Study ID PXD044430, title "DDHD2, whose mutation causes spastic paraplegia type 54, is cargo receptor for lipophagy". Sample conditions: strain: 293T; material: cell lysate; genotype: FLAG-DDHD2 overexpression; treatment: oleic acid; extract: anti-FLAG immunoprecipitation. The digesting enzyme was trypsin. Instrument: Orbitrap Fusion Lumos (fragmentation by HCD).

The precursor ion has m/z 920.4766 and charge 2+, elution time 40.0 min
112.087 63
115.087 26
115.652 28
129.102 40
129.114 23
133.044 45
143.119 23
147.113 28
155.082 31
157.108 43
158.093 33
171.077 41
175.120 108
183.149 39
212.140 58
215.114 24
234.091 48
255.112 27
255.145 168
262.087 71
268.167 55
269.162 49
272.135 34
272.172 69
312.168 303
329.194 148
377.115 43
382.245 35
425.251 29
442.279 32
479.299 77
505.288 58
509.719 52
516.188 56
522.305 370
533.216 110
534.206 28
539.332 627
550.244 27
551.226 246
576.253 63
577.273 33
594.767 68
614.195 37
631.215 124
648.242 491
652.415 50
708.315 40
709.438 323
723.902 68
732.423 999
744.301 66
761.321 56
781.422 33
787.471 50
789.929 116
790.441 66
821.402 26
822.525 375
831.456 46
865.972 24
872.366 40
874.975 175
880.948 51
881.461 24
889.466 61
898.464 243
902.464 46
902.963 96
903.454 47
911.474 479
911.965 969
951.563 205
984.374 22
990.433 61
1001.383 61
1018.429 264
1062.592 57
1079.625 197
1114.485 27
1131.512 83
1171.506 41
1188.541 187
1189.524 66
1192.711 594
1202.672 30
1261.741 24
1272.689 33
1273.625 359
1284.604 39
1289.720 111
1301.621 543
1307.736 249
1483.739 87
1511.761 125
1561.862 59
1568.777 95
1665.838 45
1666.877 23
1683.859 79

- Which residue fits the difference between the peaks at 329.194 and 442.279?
  Here the gap is 113.085, a match for leucine or isoleucine (L/I) with its residue mass of 113.084.

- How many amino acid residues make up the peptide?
  16 amino acid residues.

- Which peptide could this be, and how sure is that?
  C[Carbamidomethyl]TDRDLQEIGIPLGPR 0.99

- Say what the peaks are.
  732.423 (y(13)^2+), 911.965 (parent-NH3^2+), 539.332 (y(5)), 1192.711 (y(11)), 1301.621 (b(11)), 648.242 (b(5)), 911.474 (parent-H2O^2+), 822.525 (y(8)), 522.305 (y(5)-NH3), 1273.625 (a(11)), 709.438 (y(7)), 312.168 (y(3)-NH3), 1018.429 (b(8)), 1307.736 (y(12)), 951.563 (y(9)), 1079.625 (y(10)), 1188.541 (b(10)), 255.145 (y(2)-NH3), 329.194 (y(3)), 1511.761 (b(13)), 631.215 (b(5)-NH3), 789.929 (y(14)^2+), 1289.720 (y(12)-H2O), 533.216 (b(4)), 175.120 (y(1)), 1568.777 (b(14)), 1131.512 (b(9)), 262.087 (b(2)), 272.172 (y(2)), 723.902 (y(13)-NH3^2+), 594.767 (b(10)^2+), 744.301 (b(6)-NH3), 112.087 (imm. R-NH3), 990.433 (a(8)), 1062.592 (y(10)-NH3), 761.321 (b(6)), 516.188 (b(4)-NH3), 268.167 (internal GIP), 509.719 (b(8)^2+), 652.415 (y(6)), 234.091 (a(2)), 831.456 (y(15)-H2O^2+), 1665.838 (b(15)), 133.044 (a(1)), 377.115 (b(3)), 157.108 (y(1)-H2O), 1171.506 (b(10)-NH3), 872.366 (b(7)-NH3), 1284.604 (b(11)-NH3), 272.135 (internal DR), 781.422 (y(14)-NH3^2+), 158.093 (y(1)-NH3), 442.279 (y(4)), 155.082 (internal GP), 425.251 (y(4)-NH3), 1114.485 (b(9)-NH3), 129.114 (imm. R)

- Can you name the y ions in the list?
  y1, y2, y3, y4, y5, y6, y7, y8, y9, y10, y11, y12, y13 and y14.